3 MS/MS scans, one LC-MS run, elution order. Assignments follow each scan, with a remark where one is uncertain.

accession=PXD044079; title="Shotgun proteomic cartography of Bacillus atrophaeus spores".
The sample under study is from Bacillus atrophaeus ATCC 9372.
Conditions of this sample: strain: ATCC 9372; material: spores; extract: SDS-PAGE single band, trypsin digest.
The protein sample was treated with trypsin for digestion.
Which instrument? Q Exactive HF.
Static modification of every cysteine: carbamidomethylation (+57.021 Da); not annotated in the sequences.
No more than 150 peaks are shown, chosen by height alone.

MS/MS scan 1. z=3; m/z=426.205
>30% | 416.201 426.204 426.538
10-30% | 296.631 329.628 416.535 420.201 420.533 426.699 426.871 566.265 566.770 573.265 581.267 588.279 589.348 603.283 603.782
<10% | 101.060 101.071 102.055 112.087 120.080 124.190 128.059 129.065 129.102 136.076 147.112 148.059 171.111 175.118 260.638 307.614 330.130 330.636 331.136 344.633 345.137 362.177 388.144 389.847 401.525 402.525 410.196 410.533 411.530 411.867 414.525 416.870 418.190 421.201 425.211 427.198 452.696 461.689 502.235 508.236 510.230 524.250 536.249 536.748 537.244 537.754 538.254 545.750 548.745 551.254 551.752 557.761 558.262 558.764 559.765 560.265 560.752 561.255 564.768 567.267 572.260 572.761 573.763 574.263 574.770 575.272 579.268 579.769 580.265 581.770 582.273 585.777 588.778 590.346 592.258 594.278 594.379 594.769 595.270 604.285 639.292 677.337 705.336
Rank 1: none found

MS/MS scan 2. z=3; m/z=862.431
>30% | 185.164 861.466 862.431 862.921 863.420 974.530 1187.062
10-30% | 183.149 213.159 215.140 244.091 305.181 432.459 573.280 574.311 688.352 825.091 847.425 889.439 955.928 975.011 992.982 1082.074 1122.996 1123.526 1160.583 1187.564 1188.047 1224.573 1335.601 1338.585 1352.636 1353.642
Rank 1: LVEENSADVYLKLEYMNPGSSVK
ID confidence: 60%
Lower-ranked matches: something unlisted, 40%
Fragment ions: a2+ 185.164, b2+ 213.159, y6+ 574.311, y7+ 688.352, y11+ 1224.573

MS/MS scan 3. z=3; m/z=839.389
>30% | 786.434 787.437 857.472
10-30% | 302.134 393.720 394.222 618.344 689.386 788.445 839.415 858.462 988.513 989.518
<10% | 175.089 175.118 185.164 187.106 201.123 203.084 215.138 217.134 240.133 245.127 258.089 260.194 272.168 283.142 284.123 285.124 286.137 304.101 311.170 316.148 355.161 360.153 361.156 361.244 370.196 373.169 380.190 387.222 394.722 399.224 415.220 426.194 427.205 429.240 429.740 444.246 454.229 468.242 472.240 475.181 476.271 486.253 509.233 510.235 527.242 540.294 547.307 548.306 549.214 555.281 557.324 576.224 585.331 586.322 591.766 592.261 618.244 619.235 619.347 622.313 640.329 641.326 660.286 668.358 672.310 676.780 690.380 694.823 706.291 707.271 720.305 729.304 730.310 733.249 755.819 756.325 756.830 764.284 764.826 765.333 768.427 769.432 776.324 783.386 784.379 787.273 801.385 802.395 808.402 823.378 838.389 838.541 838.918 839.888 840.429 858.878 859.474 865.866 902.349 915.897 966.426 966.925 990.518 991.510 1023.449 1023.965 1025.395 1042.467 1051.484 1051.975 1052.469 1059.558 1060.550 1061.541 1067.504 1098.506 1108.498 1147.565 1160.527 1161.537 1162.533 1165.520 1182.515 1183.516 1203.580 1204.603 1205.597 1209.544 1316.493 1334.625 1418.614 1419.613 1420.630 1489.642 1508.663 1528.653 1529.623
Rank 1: no reliable match